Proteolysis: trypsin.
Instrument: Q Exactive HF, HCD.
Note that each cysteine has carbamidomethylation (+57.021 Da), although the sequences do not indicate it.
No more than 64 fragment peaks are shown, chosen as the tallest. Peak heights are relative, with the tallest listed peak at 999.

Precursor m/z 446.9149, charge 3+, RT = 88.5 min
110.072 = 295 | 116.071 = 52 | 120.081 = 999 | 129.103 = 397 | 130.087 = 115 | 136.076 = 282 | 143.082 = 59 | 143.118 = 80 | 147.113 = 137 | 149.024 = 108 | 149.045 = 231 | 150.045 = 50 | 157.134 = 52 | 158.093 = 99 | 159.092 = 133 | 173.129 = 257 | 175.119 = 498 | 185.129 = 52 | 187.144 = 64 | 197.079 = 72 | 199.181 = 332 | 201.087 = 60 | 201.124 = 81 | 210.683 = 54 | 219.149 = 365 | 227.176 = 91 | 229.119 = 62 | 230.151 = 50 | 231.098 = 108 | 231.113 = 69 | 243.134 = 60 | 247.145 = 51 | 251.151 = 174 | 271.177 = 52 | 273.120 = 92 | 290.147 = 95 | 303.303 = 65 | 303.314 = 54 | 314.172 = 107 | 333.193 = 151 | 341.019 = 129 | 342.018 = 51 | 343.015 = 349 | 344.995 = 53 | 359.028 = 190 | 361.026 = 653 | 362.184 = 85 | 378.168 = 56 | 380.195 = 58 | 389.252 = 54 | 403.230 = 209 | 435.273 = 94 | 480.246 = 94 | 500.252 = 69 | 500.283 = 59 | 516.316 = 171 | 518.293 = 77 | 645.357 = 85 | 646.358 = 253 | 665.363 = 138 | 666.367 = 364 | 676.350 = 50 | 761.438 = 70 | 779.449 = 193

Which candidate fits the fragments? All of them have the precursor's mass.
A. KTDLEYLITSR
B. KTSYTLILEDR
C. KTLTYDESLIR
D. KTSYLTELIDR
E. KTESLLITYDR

KTSYLTELIDR, choice D. b and y ions matched in the spectrum: 2 for A, 6 for B, 2 for C, 8 for D and 3 for E.

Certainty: 0.99
Annotation:
* 175.119 = y1
* 290.147 = y2
* 403.230 = y3
* 516.316 = y4
* 645.357 = y5
* 230.151 = b2
* 159.092 = b3²⁺
* 480.246 = b4
* 158.093 = y1-NH3
* 273.120 = y2-NH3
* 136.076 = imm(Y)